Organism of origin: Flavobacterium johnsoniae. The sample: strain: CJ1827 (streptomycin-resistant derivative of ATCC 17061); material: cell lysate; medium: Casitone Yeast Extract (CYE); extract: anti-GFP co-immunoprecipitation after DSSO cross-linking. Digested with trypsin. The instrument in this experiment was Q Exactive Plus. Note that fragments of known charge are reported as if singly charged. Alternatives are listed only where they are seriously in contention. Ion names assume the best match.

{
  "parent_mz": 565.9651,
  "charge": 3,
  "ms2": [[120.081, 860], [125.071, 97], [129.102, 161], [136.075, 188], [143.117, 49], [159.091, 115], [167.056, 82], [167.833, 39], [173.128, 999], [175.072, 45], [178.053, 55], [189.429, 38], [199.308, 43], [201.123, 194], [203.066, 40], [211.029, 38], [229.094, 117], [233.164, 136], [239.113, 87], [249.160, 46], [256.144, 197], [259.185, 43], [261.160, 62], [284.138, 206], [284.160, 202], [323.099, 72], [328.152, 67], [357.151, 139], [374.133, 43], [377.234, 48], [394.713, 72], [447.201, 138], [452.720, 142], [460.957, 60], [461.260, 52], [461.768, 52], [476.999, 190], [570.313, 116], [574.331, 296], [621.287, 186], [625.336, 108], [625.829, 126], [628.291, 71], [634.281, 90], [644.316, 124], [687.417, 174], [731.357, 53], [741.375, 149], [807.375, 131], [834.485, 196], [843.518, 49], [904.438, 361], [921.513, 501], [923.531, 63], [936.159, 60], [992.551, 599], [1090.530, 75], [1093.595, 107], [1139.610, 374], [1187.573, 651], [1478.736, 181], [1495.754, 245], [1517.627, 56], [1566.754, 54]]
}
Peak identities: 120.081 (imm. F), 173.128 (a2), 201.123 (b2), 229.094 (internal NN), 233.164 (internal FI-CO), 261.160 (internal FI), 357.151 (internal NNQ), 461.260 (y7++), 570.313 (y9++), 574.331 (y4), 625.336 (y10-H2O++), 625.829 (y10-NH3++), 687.417 (y5), 834.485 (y6), 921.513 (y7), 992.551 (y8), 1139.610 (y9), 1478.736 (y12-NH3), 1495.754 (y12)
Top candidate: SLNNQFASFID[Carbamidomethyl]KVR (possible, 60%); SLNNQFASFIDK[Carbamidomethyl]VR (unlikely, 10%)
Precursor neutral mass: 1694.873 Da